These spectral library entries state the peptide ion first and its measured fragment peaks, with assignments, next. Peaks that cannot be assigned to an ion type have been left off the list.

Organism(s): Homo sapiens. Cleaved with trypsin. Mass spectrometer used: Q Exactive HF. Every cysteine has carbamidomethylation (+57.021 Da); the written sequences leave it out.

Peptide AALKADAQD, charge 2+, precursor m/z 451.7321
101.072 30 imm(Q)
115.087 100 a2
116.035 10 y1-18
134.045 78 y1
143.082 64 b2
159.077 5 internal AD-28
187.071 6 internal AD
200.104 4 internal AQ
242.187 21 internal LK
244.092 14 y2-18
245.077 50 y2-17
262.104 3 y2
313.223 11 internal ALK
315.166 12 internal KAD
316.114 5 y3-17
384.260 10 b4
428.252 20 internal LKAD
437.285 10 b5-18
455.296 11 b5
502.178 4 y5-17
570.324 36 b6
630.276 21 y6-17
641.365 36 b7
647.299 10 y6
743.362 21 y7-17
760.384 11 y7
814.390 4 y8-17
Est. probability: 0.99

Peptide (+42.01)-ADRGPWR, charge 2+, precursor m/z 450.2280
112.087 18 imm(R-17)
114.055 29 b1
157.108 5 y1-18
158.093 28 y1-17
159.091 5 imm(W)
175.119 100 y1
327.675 5 y5-17(2+)
336.190 87 y5(2+)
385.185 32 b3
441.224 8 p-18(2+)
442.205 37 b4
458.251 16 y3
515.272 75 y4
539.253 5 b5
654.343 15 y5-17
697.338 45 a6
725.339 34 b6
769.377 37 y6-17
Est. probability: 0.99

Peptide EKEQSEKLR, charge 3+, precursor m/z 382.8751
102.056 55 a1
175.119 100 y1
200.139 10 y3-17(2+)
208.652 8 y3(2+)
240.134 52 b2-18
264.169 17 y4-18(2+)
288.204 87 y2
316.688 10 y5(2+)
369.175 11 b3-18
371.713 26 y6-18(2+)
372.206 42 y6-17(2+)
376.872 81 p-18(3+)
386.203 8 internal KEQ
416.298 60 y3
436.236 58 y7-18(2+)
445.241 21 y7(2+)
509.288 9 y8(2+)
545.343 33 y4
632.374 45 y5
Est. probability: 0.99